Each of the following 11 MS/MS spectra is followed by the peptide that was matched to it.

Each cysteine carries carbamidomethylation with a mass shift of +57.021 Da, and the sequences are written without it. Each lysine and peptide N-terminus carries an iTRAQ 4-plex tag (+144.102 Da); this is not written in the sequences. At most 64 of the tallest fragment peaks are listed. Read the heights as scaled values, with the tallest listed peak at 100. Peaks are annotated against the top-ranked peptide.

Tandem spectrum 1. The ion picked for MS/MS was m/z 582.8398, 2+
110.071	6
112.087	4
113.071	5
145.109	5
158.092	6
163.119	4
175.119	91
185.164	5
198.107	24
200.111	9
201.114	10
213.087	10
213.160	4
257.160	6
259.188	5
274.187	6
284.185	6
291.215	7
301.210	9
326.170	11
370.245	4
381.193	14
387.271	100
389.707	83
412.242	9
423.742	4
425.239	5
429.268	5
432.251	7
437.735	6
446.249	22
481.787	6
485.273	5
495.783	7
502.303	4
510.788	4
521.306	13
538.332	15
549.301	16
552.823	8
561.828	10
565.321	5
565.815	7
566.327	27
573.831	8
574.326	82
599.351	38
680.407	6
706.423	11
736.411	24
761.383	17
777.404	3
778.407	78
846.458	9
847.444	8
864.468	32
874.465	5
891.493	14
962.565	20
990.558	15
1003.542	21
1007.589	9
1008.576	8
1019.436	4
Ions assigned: 175.119 (y1); 274.187 (y2); 387.271 (y3); 502.303 (y4); 599.351 (y5); 736.411 (y6); 864.468 (y7); 301.210 (b1); 429.268 (b2); 566.327 (b3); 778.407 (b5); 389.707 (b5++); 891.493 (b6); 446.249 (b6++); 990.558 (b7); 495.783 (b7++); 158.092 (y1-NH3); 257.160 (y2-NH3); 370.245 (y3-NH3); 485.273 (y4-NH3); 846.458 (y7-H2O); 847.444 (y7-NH3); 412.242 (b2-NH3); 549.301 (b3-NH3); 761.383 (b5-NH3); 381.193 (b5-NH3++); 874.465 (b6-NH3); 437.735 (b6-NH3++); 538.332 (a3); 962.565 (a7); 573.831 (prec-H2O++); 574.326 (prec-NH3++); 185.164 (int LV-CO); 213.087 (int PD); 213.160 (int LV); 326.170 (int PDL); 425.239 (int PDLV); 110.071 (imm. H); 112.087 (imm. R-NH3); 145.109 (tag ion)
Top hit: RQHPDLVR
P(correct): 99%
Other candidates: nothing close
Precursor error: +0.4 ppm
Share of listed intensity explained: 81%
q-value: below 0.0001
Residues the ladder does not order: none

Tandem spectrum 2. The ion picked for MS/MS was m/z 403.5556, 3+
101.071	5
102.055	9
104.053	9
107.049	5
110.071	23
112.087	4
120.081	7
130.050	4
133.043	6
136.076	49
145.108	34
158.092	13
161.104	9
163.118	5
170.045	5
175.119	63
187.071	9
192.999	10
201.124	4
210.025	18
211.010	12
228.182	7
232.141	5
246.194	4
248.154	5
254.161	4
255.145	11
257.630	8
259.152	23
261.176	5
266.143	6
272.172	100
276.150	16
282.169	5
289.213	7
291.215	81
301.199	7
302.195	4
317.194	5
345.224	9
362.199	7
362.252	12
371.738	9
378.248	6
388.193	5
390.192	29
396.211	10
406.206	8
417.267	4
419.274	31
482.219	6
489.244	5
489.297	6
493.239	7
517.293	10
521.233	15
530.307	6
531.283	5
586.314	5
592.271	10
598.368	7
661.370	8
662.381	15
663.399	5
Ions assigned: 291.215 (y1); 362.252 (y2); 419.274 (y3); 276.150 (b1); 517.293 (b3); 345.224 (y2-NH3); 530.307 (y4-H2O); 586.314 (b4-H2O); 248.154 (a1); 489.297 (a3); 101.071 (imm. Q); 102.055 (imm. E); 104.053 (imm. M); 145.108 (tag ion)
Top hit: MQLSGEGAK
P(correct): 98%
Other candidates: nothing close
Precursor error: -2.0 ppm
Share of listed intensity explained: 28%
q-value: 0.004
Residues the ladder does not order: Q2-L3, S4-E6

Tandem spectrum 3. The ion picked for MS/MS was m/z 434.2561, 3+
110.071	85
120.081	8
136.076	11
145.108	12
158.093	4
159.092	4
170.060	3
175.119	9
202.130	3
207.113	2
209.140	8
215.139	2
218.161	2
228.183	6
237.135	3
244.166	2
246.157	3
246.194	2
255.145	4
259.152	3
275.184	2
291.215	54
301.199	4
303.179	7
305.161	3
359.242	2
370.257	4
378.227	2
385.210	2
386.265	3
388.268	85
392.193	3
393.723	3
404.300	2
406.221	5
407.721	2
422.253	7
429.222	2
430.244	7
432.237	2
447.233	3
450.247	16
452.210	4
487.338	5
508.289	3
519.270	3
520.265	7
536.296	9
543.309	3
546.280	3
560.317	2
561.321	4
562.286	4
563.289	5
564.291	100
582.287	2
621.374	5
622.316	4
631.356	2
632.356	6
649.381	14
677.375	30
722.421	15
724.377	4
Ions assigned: 291.215 (y1); 388.268 (y2); 487.338 (y3); 202.130 (b1); 303.179 (b2); 450.247 (b3); 564.291 (b4); 677.375 (b5); 407.721 (b6++); 370.257 (y2-H2O); 432.237 (b3-H2O); 546.280 (b4-H2O); 275.184 (a2); 422.253 (a3); 536.296 (a4); 649.381 (a5); 209.140 (int HV-CO); 237.135 (int HV); 110.071 (imm. H); 120.081 (imm. F); 145.108 (tag ion)
Top hit: GTFNIHVPK
P(correct): 99%
Other candidates: nothing close
Precursor error: -6.0 ppm
Share of listed intensity explained: 73%
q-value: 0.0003
Residues the ladder does not order: none

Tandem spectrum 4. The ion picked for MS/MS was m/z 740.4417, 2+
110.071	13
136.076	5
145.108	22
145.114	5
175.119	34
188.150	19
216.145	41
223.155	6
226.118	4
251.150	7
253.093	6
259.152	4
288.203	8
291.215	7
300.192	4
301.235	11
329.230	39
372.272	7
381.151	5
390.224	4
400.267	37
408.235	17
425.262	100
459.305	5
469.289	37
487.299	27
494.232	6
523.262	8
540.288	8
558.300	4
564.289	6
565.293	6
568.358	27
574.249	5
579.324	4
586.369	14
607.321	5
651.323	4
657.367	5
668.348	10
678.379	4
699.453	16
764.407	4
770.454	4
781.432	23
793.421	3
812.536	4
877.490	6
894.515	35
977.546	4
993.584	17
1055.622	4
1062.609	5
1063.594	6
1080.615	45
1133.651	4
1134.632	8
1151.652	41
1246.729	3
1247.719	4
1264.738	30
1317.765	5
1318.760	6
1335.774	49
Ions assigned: 175.119 (y1); 288.203 (y2); 425.262 (y3); 540.288 (y4); 668.348 (y5); 781.432 (y6); 894.515 (y7); 993.584 (y8); 1080.615 (y9); 1151.652 (y10); 1264.738 (y11); 216.145 (b1); 329.230 (b2); 400.267 (b3); 487.299 (b4); 586.369 (b5); 699.453 (b6); 812.536 (b7); 1055.622 (b9); 408.235 (y3-NH3); 523.262 (y4-NH3); 651.323 (y5-NH3); 764.407 (y6-NH3); 877.490 (y7-NH3); 1062.609 (y9-H2O); 1063.594 (y9-NH3); 1133.651 (y10-H2O); 1134.632 (y10-NH3); 1246.729 (y11-H2O); 1247.719 (y11-NH3); 469.289 (b4-H2O); 568.358 (b5-H2O); 188.150 (a1); 301.235 (a2); 372.272 (a3); 459.305 (a4); 223.155 (int HI-CO); 251.150 (int HI); 253.093 (int DH); 300.192 (int SVL); 381.151 (int QDH); 494.232 (int LQDH); 110.071 (imm. H); 145.108 (tag ion)
Top hit: ALASVLLQDHIR
P(correct): 99%
Other candidates: nothing close
Precursor error: -0.2 ppm
Share of listed intensity explained: 85%
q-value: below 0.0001
Residues the ladder does not order: none

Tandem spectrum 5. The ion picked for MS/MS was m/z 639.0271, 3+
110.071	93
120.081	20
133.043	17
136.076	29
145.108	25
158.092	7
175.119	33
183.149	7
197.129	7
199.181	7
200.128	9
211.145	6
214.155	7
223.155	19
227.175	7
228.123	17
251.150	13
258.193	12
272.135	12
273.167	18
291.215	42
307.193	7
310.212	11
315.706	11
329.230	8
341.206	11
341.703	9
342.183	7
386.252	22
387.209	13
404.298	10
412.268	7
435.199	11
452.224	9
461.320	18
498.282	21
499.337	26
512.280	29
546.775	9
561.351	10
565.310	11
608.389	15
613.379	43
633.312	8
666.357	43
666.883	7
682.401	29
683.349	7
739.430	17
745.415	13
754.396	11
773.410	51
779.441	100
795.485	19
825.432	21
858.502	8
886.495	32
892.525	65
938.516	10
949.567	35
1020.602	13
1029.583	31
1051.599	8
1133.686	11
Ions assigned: 175.119 (y1); 452.224 (y3); 565.310 (y4); 666.357 (y5); 779.441 (y6); 892.525 (y7); 1029.583 (y8); 273.167 (b1); 386.252 (b2); 499.337 (b3); 613.379 (b4); 773.410 (b5); 886.495 (b6); 512.280 (b7++); 158.092 (y1-NH3); 272.135 (y2-NH3); 435.199 (y3-NH3); 666.883 (b10-H2O++); 745.415 (a5); 858.502 (a6); 199.181 (int LL-CO); 223.155 (int LH-CO); 227.175 (int LL); 251.150 (int LH); 110.071 (imm. H); 133.043 (imm. C(cam)); 136.076 (imm. Y); 145.108 (tag ion)
Top hit: QLLNCLHIITLYNR
P(correct): 99%
Other candidates: nothing close
Precursor error: -1.9 ppm
Share of listed intensity explained: 62%
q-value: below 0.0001
Residues the ladder does not order: Y12-N13

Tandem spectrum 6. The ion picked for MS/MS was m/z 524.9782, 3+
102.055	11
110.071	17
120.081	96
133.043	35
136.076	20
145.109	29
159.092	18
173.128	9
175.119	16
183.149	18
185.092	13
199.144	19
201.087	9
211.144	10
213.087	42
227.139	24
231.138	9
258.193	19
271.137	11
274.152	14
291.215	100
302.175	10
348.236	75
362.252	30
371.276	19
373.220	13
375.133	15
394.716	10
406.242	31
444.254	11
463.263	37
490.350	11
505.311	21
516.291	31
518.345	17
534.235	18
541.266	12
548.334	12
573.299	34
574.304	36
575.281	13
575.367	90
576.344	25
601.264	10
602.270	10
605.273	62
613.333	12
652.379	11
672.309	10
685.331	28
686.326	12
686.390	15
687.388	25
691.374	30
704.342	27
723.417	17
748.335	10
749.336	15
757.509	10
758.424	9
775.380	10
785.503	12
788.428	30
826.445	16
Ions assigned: 291.215 (y1); 348.236 (y2); 463.263 (y3); 576.344 (y4); 691.374 (y5); 788.428 (y6); 394.716 (y6++); 258.193 (b1); 371.276 (b2); 518.345 (b3); 575.367 (b4); 785.503 (b6); 490.350 (a3); 757.509 (a6); 120.081 (imm. F); 145.109 (tag ion)
Top hit: LLFGPLPDLDGK
P(correct): 99%
Other candidates: nothing close
Precursor error: -2.5 ppm
Share of listed intensity explained: 41%
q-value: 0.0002
Residues the ladder does not order: P5-L6

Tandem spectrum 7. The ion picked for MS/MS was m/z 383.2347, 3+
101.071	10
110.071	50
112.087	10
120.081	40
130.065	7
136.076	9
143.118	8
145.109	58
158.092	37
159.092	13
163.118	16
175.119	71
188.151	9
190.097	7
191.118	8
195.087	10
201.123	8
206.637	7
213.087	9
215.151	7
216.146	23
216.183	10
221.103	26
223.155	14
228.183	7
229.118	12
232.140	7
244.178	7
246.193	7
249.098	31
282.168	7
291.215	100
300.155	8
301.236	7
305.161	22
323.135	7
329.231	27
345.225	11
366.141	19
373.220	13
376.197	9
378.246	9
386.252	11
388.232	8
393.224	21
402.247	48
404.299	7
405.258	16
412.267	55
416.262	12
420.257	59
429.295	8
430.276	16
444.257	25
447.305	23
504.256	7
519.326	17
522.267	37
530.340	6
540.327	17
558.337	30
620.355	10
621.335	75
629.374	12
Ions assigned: 291.215 (y1); 420.257 (y2); 519.326 (y3); 216.146 (b1); 329.231 (b2); 430.276 (b3); 558.337 (b4); 629.374 (b5); 402.247 (y2-H2O); 412.267 (b3-H2O); 540.327 (b4-H2O); 188.151 (a1); 301.236 (a2); 530.340 (a4); 300.155 (int AVE); 101.071 (imm. Q); 145.109 (tag ion)
Top hit: ALTQAVEK
P(correct): 99%
Other candidates: nothing close
Precursor error: -2.6 ppm
Share of listed intensity explained: 39%
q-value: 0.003
Residues the ladder does not order: none

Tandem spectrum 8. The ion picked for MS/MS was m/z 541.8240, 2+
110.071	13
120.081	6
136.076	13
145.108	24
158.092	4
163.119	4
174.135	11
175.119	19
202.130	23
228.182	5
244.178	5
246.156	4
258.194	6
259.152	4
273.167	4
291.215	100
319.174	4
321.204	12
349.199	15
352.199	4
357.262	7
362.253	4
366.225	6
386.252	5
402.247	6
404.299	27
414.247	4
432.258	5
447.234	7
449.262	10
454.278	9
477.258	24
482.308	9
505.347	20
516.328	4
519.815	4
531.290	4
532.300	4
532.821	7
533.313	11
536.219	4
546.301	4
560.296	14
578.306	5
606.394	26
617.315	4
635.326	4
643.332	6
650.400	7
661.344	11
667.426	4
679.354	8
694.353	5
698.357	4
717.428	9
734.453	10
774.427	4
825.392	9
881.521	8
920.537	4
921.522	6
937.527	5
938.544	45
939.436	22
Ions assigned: 291.215 (y1); 404.299 (y2); 505.347 (y3); 606.394 (y4); 734.453 (y5); 881.521 (y6); 202.130 (b1); 349.199 (b2); 477.258 (b3); 578.306 (b4); 679.354 (b5); 717.428 (y5-NH3); 432.258 (y6-H2O++); 560.296 (b4-H2O); 661.344 (b5-H2O); 774.427 (b6-H2O); 174.135 (a1); 321.204 (a2); 449.262 (a3); 532.821 (prec-H2O++); 533.313 (prec-NH3++); 120.081 (imm. F); 145.108 (tag ion)
Top hit: GFQTTIK
P(correct): 99%
Other candidates: nothing close
Precursor error: -3.8 ppm
Share of listed intensity explained: 57%
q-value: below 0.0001
Residues the ladder does not order: none

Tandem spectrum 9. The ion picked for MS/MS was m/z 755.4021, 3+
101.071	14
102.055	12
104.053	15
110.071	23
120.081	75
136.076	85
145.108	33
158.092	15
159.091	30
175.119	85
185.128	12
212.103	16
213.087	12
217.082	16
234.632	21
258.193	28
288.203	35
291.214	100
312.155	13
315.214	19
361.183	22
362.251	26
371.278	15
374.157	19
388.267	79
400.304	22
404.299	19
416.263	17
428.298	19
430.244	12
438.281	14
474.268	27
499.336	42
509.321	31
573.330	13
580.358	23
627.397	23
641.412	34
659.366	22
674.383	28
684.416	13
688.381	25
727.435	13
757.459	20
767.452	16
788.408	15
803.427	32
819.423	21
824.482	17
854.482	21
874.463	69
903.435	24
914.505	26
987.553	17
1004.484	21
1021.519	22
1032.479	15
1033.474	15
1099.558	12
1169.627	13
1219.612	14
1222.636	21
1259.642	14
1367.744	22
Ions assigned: 175.119 (y1); 361.183 (y3); 474.268 (y4); 573.330 (y5); 674.383 (y6); 803.427 (y7); 874.463 (y8); 987.553 (y9); 258.193 (b1); 371.278 (b2); 499.336 (b3); 627.397 (b4); 684.416 (b5); 914.505 (b7); 158.092 (y1-NH3); 767.452 (b6-H2O); 1259.642 (b10-H2O); 101.071 (imm. Q); 102.055 (imm. E); 120.081 (imm. F); 145.108 (tag ion)
Top hit: ILQQGTEFDTLAETVLADR
P(correct): 99%
Other candidates: nothing close
Precursor error: +1.2 ppm
Share of listed intensity explained: 37%
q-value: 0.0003
Residues the ladder does not order: T6-E7, F8-T10, A17-D18

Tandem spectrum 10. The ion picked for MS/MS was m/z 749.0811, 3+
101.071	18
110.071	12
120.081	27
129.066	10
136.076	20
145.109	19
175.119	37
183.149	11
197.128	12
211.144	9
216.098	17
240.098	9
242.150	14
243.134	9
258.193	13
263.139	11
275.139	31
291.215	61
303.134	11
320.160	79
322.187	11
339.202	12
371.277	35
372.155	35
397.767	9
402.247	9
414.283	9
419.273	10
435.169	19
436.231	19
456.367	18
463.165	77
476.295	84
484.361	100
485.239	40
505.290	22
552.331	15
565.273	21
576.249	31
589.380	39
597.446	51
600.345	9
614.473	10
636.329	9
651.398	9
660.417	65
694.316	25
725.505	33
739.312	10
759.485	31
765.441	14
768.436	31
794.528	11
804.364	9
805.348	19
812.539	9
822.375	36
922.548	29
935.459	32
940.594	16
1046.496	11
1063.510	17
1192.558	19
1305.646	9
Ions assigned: 175.119 (y1); 322.187 (y2); 436.231 (y3); 565.273 (y4); 694.316 (y5); 822.375 (y6); 935.459 (y7); 1063.510 (y8); 1192.558 (y9); 1305.646 (y10); 258.193 (b1); 371.277 (b2); 484.361 (b3); 597.446 (b4); 725.505 (b5); 812.539 (b6); 940.594 (b7); 804.364 (y6-H2O); 805.348 (y6-NH3); 1046.496 (y8-NH3); 794.528 (b6-H2O); 456.367 (a3); 101.071 (imm. Q); 120.081 (imm. F); 145.109 (tag ion)
Top hit: LLLLQSQLEQLQEENFR
P(correct): 99%
Other candidates: nothing close
Precursor error: -0.9 ppm
Share of listed intensity explained: 39%
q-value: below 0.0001
Residues the ladder does not order: none

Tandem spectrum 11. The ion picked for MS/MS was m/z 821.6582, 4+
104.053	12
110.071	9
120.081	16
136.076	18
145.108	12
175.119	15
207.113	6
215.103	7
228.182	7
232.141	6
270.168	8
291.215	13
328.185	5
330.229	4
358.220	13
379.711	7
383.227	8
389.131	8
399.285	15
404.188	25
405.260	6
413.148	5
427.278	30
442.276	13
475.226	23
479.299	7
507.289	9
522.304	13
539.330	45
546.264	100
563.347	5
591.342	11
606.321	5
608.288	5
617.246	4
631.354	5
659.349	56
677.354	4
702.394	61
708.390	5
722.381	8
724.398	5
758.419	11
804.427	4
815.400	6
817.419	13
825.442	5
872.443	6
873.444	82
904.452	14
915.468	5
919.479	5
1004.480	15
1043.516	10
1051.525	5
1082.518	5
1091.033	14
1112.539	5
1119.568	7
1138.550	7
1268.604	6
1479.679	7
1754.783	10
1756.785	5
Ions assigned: 175.119 (y1); 442.276 (y4); 539.330 (y5); 270.168 (y5++); 702.394 (y6); 817.419 (y7); 904.452 (y8); 1051.525 (y9); 1138.550 (y10); 1754.783 (y15); 1091.033 (y18++); 232.141 (b1); 404.188 (b3); 475.226 (b4); 546.264 (b5); 659.349 (b6); 758.419 (b7); 873.444 (b8); 1004.480 (b9); 522.304 (y5-NH3); 1082.518 (y18-NH3++); 631.354 (a6); 215.103 (int VD); 328.185 (int IVD); 389.131 (int PMC); 427.278 (int PGK); 617.246 (int PMCVE); 815.400 (int PGKPMC); 104.053 (imm. M); 120.081 (imm. F); 136.076 (imm. Y); 145.108 (tag ion)
Top hit: SGDAAIVDMVPGKPMCVESFSDYPPLGR
P(correct): 99%
Other candidates: nothing close
Precursor error: +2.1 ppm
Share of listed intensity explained: 75%
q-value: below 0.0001
Residues the ladder does not order: G2-D3, P11-K13, P14-E18, P25-G27

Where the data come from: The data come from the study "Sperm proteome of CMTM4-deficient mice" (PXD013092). The biological source of the sample is Mus musculus. Sample conditions: material: sperm; itraq mix: Cmtm4 knockout and wild type. The digest was prepared with trypsin. Run on Q Exactive.